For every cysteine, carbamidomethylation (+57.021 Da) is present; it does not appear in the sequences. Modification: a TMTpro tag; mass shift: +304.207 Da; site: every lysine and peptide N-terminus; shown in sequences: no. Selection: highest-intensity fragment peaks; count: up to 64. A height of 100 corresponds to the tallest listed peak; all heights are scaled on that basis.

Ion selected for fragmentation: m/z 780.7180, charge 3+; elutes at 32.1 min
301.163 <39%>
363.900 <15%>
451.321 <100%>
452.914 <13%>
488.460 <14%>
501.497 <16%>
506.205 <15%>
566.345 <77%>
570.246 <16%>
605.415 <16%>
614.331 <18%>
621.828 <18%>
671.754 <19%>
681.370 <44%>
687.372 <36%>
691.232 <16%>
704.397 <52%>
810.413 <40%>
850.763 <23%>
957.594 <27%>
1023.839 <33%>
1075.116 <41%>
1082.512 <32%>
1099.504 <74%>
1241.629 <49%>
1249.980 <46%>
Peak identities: 451.321 -> y1 +K, 566.345 -> y2 +D, 681.370 -> y3 +D, 810.413 -> y4 +E, 1099.504 -> y7 +SSD, 704.397 -> b3 +REN, 1241.629 -> b8, 687.372 -> b3-NH3
First choice: RENPPVEDSSDEDDK [fairly confident, 90%]
Modifications: only the fixed ones
Molecular formula: C84[13C]14H156N22[15N]4O39
Monoisotopic mass: 2339.1374 Da
Share of listed intensity explained: 53%
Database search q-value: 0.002
Protein match: Dolichyl-diphosphooligosaccharide--protein glycosyltransferase subunit STT3B (STT3B, Q8TCJ2)
Position in protein: 490-504
Neutral mass: 2339.132 Da
Order not fixed by the main ion series: R1-N3, P4-D8, S9-D11

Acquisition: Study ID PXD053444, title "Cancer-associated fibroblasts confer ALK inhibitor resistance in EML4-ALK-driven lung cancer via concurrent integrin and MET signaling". The material is from Homo sapiens. Recorded for this sample: run type: fraction series; extract: whole proteome (no phospho-enrichment); tmt channels: vehicle (DMSO) or ALK inhibitor (AL1), monoculture or coculture with fibroblasts, 4 replicates each; fraction: 19. Protease used: trypsin. The measurements were made on Q Exactive.